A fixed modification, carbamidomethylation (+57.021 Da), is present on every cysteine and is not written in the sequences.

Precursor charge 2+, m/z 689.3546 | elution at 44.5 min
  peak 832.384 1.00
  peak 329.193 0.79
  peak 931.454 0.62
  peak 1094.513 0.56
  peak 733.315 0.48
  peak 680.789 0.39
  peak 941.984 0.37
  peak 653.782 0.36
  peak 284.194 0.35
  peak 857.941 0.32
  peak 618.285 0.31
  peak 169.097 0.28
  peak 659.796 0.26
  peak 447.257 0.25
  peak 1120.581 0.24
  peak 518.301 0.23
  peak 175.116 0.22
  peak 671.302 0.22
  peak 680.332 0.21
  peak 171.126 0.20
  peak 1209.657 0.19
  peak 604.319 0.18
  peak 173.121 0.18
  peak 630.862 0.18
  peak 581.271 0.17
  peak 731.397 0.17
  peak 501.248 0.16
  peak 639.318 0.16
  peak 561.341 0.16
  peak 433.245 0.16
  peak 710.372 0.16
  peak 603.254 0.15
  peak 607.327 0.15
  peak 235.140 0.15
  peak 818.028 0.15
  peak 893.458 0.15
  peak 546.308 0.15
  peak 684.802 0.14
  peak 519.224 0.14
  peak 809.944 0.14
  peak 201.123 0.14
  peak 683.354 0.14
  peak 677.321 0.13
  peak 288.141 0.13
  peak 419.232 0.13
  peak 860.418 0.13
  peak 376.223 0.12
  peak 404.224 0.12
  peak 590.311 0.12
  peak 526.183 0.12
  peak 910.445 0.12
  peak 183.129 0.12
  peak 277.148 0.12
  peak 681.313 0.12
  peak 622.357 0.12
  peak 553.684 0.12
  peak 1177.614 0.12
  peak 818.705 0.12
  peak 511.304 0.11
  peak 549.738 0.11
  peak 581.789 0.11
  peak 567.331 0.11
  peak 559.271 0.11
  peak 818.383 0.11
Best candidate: GIIYVVDSSDPGR
Conf.: confident, 99%
Modified residues: none
Chemical formula: C60H96N16O21
Precursor error: +0.8 ppm
Matched intensity: 34%
Bond coverage: 7 of 12
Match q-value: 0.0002
Species: Toxoplasma gondii
Precursor neutral mass: 1376.695 Da
Order not fixed by the main ion series: G1-I3, S8-D10, P11-G12
Fragment ions:
175.116,y1
329.193,y3
618.285,y6
733.315,y7
832.384,y8
931.454,y9
1094.513,y10
284.194,b3
447.257,b4
376.223,internal-IYV

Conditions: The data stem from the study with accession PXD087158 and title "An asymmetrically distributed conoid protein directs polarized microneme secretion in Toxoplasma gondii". The material is from Toxoplasma gondii ME49. Biotinylated proteins enriched on streptavidin magnetic beads, separated by SDS-PAGE, in-gel reduced, alkylated and trypsin-digested; peptides analysed by LC-MS/MS on Orbitrap Astral and Orbitrap Eclipse. Experimental condition: extract: streptavidin enrichment of biotinylated proteins, in-gel tryptic digest. Proteins were cut into peptides with trypsin.